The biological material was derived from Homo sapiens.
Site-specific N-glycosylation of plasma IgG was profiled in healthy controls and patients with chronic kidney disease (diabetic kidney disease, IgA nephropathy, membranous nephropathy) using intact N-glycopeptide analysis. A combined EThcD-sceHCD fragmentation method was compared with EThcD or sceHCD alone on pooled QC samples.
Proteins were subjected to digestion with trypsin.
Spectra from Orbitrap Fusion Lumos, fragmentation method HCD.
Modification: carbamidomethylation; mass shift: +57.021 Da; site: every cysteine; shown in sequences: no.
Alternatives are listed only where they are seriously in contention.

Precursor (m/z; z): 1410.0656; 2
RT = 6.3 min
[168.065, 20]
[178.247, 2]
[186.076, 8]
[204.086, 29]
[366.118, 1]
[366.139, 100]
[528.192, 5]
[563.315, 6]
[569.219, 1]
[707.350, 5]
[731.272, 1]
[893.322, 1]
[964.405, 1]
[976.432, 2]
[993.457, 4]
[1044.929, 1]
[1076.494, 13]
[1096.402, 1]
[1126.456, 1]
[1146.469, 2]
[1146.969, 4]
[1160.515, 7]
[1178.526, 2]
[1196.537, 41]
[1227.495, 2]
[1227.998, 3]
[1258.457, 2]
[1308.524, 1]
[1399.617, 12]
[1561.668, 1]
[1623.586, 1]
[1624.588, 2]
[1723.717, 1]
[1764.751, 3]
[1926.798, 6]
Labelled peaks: -
Ranked matches: no reliable match
Neutral mass: 2818.117 Da